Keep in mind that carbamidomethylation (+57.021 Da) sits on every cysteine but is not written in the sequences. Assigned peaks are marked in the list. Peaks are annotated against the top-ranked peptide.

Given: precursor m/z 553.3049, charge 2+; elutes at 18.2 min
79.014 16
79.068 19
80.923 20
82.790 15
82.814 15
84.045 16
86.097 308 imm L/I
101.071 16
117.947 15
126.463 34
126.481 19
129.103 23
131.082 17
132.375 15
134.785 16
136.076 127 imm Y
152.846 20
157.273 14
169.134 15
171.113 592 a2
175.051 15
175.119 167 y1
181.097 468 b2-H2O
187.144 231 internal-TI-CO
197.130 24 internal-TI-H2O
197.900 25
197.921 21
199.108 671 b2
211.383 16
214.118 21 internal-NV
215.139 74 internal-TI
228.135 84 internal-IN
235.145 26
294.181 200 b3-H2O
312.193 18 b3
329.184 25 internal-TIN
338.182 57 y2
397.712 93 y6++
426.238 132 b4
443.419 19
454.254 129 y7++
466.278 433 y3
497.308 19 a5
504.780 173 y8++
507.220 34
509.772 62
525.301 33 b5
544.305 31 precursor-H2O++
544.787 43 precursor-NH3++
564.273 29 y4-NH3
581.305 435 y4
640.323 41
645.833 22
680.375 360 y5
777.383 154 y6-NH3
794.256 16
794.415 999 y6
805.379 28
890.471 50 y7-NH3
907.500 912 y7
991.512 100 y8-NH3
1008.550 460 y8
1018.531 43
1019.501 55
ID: PTINVDKYR, probability 99%
Chemical formula: C49H80N14O15; Monoisotopic mass: 1104.5928 Da; Cleavages seen: 8 of 8; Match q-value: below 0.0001; Protein: phenylalanine--tRNA ligase (SMACR_05125, A0A8S8ZUV8); Organism: Sordaria macrospora; Observed mass: 1104.595 Da; Order taken from the database: none

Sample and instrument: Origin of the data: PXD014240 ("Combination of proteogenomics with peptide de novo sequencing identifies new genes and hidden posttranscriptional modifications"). Origin (species): Sordaria macrospora. The sample: strain: R19027 (wild type); genotype: wild type; genome: PRJNA391581; material: mycelium; time: 7 days; medium: BMM liquid medium; method: trypsin digestion, pH 8. Digest: trypsin.